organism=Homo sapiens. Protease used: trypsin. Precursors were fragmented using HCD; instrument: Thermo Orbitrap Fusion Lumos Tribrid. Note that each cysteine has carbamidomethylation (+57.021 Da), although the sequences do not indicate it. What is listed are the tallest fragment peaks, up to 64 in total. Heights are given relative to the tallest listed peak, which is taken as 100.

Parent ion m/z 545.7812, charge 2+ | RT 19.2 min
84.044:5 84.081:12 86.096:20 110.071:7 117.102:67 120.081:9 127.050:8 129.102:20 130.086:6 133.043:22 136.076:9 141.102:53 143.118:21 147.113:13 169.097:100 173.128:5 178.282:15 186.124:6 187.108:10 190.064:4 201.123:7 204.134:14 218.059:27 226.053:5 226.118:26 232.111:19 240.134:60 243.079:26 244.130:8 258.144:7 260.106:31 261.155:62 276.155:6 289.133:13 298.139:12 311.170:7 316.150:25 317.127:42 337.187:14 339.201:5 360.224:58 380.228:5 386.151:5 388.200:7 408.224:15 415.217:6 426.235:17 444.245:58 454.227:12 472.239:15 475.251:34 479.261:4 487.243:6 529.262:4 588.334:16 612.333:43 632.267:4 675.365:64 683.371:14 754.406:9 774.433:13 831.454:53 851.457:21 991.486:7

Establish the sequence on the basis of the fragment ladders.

For precursor m/z 545.7812 and charge 2+: neutral mass 1089.548 Da.

y-ion series, C-terminus onward, starting at 19.018 (water plus a proton):
y1 147.113: +128.095 = K
y2 204.134: +57.021 = G
y3 261.155: +57.021 = G
y4 360.224: +99.069 = V
y5 475.251: +115.027 = D
y6 588.334: +113.083 = L/I
y7 675.365: +87.031 = S
y8 774.433: +99.068 = V
y9 831.454: +57.021 = G
y10 991.486: +160.032 = C(+57.02)
What is left from the last y ion to MH+: 99.07 = V

b series | from N-terminus | start H+ (1.007):
b2 260.106: +259.099 = a mass that would fit C(+57.02) + V, or M + Q
b3 317.127: +57.021 = G

The matched sequence, VCGVSLDVGGK, has a theoretical mass of 1089.549 Da. These steps cannot tell L from I.

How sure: 0.99
Matched peaks: 84.081: immonium K-17 | 86.096: immonium L/I | 129.102: y1-18 | 130.086: y1-17 | 133.043: immonium C(cam) | 147.113: y1 | 186.124: y2-18 | 187.108: y2-17 | 204.134: y2 | 232.111: a2 | 244.130: y3-17 | 260.106: b2 | 261.155: y3 | 289.133: a3 | 298.139: internal SLD-18 | 316.150: internal SLD | 317.127: b3 | 360.224: y4 | 415.217: internal VSLD | 475.251: y5 | 487.243: y10-18^2+ | 588.334: y6 | 675.365: y7 | 774.433: y8 | 831.454: y9 | 991.486: y10